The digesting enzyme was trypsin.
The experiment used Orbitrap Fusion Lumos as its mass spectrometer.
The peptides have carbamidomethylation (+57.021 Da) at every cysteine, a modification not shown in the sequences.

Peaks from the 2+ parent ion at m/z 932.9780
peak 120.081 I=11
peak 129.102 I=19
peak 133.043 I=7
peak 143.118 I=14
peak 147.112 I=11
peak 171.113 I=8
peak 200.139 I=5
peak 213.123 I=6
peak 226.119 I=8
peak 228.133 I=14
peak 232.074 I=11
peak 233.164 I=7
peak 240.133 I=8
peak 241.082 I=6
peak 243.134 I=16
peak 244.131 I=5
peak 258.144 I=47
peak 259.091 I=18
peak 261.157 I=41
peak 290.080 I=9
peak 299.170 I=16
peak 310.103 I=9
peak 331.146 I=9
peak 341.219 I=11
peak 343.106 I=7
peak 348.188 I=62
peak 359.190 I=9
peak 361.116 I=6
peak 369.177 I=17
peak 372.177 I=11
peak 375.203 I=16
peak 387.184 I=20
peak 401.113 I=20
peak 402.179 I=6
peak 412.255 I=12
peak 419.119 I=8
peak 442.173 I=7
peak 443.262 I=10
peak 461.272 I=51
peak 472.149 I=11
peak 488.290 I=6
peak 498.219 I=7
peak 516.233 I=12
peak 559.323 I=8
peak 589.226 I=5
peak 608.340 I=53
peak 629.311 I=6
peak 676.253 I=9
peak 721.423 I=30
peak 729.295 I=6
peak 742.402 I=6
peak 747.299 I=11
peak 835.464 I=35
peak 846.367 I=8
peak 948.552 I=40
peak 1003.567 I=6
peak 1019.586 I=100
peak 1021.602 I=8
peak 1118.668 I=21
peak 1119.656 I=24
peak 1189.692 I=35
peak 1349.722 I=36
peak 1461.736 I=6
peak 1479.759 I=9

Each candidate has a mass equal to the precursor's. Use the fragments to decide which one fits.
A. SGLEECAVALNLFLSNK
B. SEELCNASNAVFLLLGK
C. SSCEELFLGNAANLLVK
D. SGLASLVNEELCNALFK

Best fit: A
The b and y ions that match come to 18 for A, 1 for B, 1 for C and 3 for D.

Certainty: 0.99
Interpreted peaks: 147.11 (y1 +K), 261.16 (y2 +N), 348.19 (y3 +S), 461.27 (y4 +L), 608.34 (y5 +F), 721.42 (y6 +L), 835.46 (y7 +N), 948.55 (y8 +L), 1019.59 (y9 +A), 1118.67 (y10 +V), 1189.69 (y11 +A), 1349.72 (y12 +C), 258.14 (b3 +SGL), 387.18 (b4 +E), 516.23 (b5 +E), 676.25 (b6 +C), 747.30 (b7 +A), 846.37 (b8 +V), 129.10 (y1-H2O), 244.13 (y2-NH3), 443.26 (y4-H2O), 1461.74 (y13-NH3), 240.13 (b3-H2O), 369.18 (b4-H2O), 498.22 (b5-H2O), 729.30 (b7-H2O), 359.19 (a4), 143.12 (int GL-CO), 171.11 (int GL), 200.14 (int LN-CO), 228.13 (int LN), 232.07 (int CA), 241.08 (int EE-H2O), 243.13 (int LE), 259.09 (int EE), 290.08 (int EC), 299.17 (int ALN), 331.15 (int CAV), 341.22 (int LNL), 343.11 (int ECA-H2O), 361.12 (int ECA), 372.18 (int LEE), 375.20 (int NLF), 401.11 (int EEC-H2O), 402.18 (int CAVA), 412.26 (int ALNL), 419.12 (int EEC), 488.29 (int LNLF), 120.08 (immonium F), 133.04 (immonium C(cam))